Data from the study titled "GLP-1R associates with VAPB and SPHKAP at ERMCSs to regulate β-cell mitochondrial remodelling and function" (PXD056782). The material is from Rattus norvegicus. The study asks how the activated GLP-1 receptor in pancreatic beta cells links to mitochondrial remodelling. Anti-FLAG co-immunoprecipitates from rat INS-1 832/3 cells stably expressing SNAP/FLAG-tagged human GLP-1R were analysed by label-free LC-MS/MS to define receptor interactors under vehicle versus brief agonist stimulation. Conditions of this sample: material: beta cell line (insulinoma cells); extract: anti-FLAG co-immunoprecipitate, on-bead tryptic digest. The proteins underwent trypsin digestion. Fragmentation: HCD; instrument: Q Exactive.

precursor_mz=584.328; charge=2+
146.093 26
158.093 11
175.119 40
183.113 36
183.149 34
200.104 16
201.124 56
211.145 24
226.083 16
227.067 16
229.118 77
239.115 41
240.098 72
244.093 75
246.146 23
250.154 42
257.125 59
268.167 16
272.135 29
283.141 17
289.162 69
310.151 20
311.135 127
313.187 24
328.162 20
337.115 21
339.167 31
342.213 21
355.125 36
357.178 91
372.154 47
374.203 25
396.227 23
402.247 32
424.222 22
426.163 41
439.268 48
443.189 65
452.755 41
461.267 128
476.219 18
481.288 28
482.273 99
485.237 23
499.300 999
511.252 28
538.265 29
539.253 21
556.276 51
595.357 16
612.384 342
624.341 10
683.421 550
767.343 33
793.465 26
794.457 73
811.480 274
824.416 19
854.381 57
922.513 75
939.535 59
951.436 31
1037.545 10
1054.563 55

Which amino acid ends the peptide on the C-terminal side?
Residue: arginine (R).

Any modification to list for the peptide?
The answer is no.

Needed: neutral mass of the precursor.
The m/z less the proton mass (1.00728), all multiplied by 2, is 1166.641 Da.

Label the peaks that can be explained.
y1-NH3 = 158.093 | y1 = 175.119 | internal LP-CO = 183.149 | internal QA = 200.104 | a2 = 201.124 | internal LP = 211.145 | b2 = 229.118 | internal DQ = 244.093 | y5(2+) = 250.154 | internal QQ = 257.125 | internal PLG = 268.167 | y3-NH3 = 272.135 | y3 = 289.162 | internal QAL = 313.187 | internal QQA = 328.162 | b3-H2O = 339.167 | y7(2+) = 342.213 | b3 = 357.178 | internal DQQ = 372.154 | y4 = 402.247 | internal DQQA = 443.189 | y5-NH3 = 482.273 | b4 = 485.237 | y5 = 499.300 | b5-H2O = 538.265 | b5 = 556.276 | y6-NH3 = 595.357 | y6 = 612.384 | y7 = 683.421 | y8-NH3 = 794.457 | y8 = 811.480 | y9-NH3 = 922.513 | y9 = 939.535 | y10-NH3 = 1037.545 | y10 = 1054.563

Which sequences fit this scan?
LDQQALPLGGR
Probability correct: 99%

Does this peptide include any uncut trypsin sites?
No missed cleavages.